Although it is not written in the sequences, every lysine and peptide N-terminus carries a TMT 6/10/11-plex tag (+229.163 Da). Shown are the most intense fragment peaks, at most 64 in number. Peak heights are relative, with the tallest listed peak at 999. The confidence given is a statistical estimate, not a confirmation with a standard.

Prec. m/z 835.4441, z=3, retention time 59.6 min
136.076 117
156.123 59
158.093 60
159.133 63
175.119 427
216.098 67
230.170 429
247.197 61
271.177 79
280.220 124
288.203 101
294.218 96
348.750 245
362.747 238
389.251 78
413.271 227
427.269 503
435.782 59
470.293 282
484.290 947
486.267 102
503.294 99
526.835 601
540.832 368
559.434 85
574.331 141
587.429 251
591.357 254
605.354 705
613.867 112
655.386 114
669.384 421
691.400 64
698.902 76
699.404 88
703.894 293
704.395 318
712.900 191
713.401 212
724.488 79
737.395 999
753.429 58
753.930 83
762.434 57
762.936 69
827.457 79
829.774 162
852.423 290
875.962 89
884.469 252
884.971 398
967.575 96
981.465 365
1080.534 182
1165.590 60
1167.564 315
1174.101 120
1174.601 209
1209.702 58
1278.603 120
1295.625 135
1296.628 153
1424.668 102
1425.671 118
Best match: KHENLEQSVEDYANTIR
Assignment confidence: firm
Close rivals: none found
Molecular formula: C102[13C]8H176N28[15N]2O36
Monoisotopic mass: 2503.3073 Da
Mass error: +1.3 ppm
Peaks accounted for:
136.076 117 Imm-Y
156.123 59 none
158.093 60 y1-NH3
159.133 63 none
175.119 427 y1
216.098 67 int. QS
230.170 429 tag ion
247.197 61 none
271.177 79 y2-NH3
280.220 124 none
288.203 101 y2
294.218 96 b1²⁺
348.750 245 none
362.747 238 b2²⁺
389.251 78 y3
413.271 227 none
427.269 503 b3²⁺
435.782 59 none
470.293 282 none
484.290 947 b4²⁺
486.267 102 y4-NH3
503.294 99 y4
526.835 601 none
540.832 368 b5²⁺
559.434 85 a1
574.331 141 y5
587.429 251 b1
591.357 254 none
605.354 705 b6²⁺
613.867 112 none
655.386 114 none
669.384 421 b7²⁺
691.400 64 none
698.902 76 none
699.404 88 none
703.894 293 b8-H2O²⁺
704.395 318 b8-H2O²⁺ iso1
712.900 191 b8²⁺
713.401 212 b8²⁺ iso1
724.488 79 b2
737.395 999 y6
753.429 58 b9-H2O²⁺
753.930 83 b9-H2O²⁺ iso1
762.434 57 b9²⁺
762.936 69 b9²⁺ iso1
827.457 79 none
829.774 162 p-NH3³⁺
852.423 290 y7
875.962 89 b11-NH3²⁺
884.469 252 b11²⁺
884.971 398 b11²⁺ iso1
967.575 96 b4
981.465 365 y8
1080.534 182 y9
1165.590 60 none
1167.564 315 y10
1174.101 120 none
1174.601 209 none
1209.702 58 b6
1278.603 120 y11-NH3
1295.625 135 y11
1296.628 153 y11 iso1
1424.668 102 y12
1425.671 118 y12 iso1

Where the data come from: Sample organism: Drosophila melanogaster. Recorded for this sample: run type: fraction series; strain: w1118; material: thorax (skeletal muscle), male; mixed conditions: age 1 week and 8 weeks; fraction: 12. Digestion enzyme: trypsin. MS2 spectra: HCD, acquired on Orbitrap Fusion.